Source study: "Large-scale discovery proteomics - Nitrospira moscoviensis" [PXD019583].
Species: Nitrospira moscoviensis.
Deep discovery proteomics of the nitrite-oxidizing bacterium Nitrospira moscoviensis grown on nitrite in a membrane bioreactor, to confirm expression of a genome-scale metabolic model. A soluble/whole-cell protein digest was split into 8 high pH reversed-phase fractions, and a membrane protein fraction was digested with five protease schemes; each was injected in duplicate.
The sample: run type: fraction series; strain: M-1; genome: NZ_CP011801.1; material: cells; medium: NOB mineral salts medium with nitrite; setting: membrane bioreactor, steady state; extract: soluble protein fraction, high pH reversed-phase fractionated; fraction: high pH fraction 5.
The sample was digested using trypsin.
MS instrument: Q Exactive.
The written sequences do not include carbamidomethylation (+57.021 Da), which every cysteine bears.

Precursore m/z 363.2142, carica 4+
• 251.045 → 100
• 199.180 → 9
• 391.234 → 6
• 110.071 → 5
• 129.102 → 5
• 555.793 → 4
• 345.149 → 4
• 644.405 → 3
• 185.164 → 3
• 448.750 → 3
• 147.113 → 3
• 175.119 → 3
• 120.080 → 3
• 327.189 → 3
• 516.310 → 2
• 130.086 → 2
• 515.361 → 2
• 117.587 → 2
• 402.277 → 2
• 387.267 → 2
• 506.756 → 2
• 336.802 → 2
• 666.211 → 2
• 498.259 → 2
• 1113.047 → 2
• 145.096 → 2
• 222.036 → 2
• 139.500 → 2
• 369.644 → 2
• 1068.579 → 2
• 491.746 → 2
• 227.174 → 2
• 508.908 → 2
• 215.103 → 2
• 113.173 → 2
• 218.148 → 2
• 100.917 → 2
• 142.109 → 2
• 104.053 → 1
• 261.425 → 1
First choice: LLIVDDHELVRK (confident)
Molecular formula: C65H112N18O19
Precursor mass error: -5.1 ppm
Intensity explained: 23%
Backbone bonds with an ion: 8 of 11
From protein: Transcriptional regulatory protein DevR (DosR) (devR, A0A0K2G7Q0)
Location: 8-19
Precursor neutral mass: 1448.828 Da
Fragment annotation:
m/z 147.113: y1
m/z 402.277: y3
m/z 515.361: y4
m/z 644.405: y5
m/z 391.234: y6(2+)
m/z 448.750: y7(2+)
m/z 555.793: y9(2+)
m/z 227.174: b2
m/z 129.102: y1-H2O
m/z 130.086: y1-NH3
m/z 199.180: a2
m/z 110.071: imm. H